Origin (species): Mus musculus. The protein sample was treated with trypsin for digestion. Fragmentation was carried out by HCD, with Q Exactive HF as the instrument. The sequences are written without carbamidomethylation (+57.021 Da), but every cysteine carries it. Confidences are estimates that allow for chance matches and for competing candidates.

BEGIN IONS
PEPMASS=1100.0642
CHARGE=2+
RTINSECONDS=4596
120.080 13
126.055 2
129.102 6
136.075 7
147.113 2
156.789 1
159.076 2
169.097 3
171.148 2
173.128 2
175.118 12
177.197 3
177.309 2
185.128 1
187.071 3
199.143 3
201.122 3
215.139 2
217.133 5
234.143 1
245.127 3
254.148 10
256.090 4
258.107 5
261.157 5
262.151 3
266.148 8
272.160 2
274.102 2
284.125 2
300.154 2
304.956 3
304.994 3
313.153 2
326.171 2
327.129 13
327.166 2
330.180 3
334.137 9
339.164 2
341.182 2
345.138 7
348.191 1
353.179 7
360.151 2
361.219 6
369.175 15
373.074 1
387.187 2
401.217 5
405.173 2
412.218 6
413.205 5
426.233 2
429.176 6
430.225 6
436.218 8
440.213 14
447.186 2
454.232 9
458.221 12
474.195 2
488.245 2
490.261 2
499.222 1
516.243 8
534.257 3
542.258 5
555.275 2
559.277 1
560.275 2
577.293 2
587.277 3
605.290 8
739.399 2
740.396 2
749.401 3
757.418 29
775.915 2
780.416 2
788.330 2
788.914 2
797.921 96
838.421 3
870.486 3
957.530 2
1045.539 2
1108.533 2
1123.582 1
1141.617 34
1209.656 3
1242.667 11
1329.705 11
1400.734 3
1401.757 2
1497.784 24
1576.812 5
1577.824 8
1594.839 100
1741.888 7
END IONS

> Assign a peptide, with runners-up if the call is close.
ADASLFPPASTPSSLPGLEVSR
ID confidence: almost certain

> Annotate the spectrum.
imm F = 120.080, a(2) = 159.076, int PA = 169.097, int SL-CO = 173.128, y(1) = 175.118, b(2) = 187.071, int SL = 201.122, y(2)-NH3 = 245.127, int ASL-H2O = 254.148, int DAS-H2O = 256.090, b(3) = 258.107, int LF = 261.157, y(2) = 262.151, int PPA = 266.148, int ASL = 272.160, int DAS = 274.102, int GLE = 300.154, b(4)-H2O = 327.129, int SLF-H2O = 330.180, b(4) = 345.138, int SLF = 348.191, int PPAS = 353.179, y(3) = 361.219, int DASL = 387.187, a(5) = 430.225, b(5)-H2O = 440.213, b(5) = 458.221, y(4) = 490.261, a(6) = 577.293, b(6)-H2O = 587.277, b(6) = 605.290, y(7)-NH3 = 740.396, y(15)(2+) = 749.401, y(7) = 757.418, y(16)-H2O(2+) = 788.914, y(16)(2+) = 797.921, y(9) = 957.530, y(11) = 1141.617, y(12) = 1242.667, y(13) = 1329.705, y(14) = 1400.734, y(15) = 1497.784, y(16)-NH3 = 1577.824, y(16) = 1594.839

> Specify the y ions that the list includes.
y1, y2, y3, y4, y7, y9, y11, y12, y13, y14, y15 and y16.

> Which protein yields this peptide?
Protein transport protein Sec16A (Sec16a, E9QAT4), residues 118 to 139.

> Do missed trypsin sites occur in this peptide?
Missed sites: 0.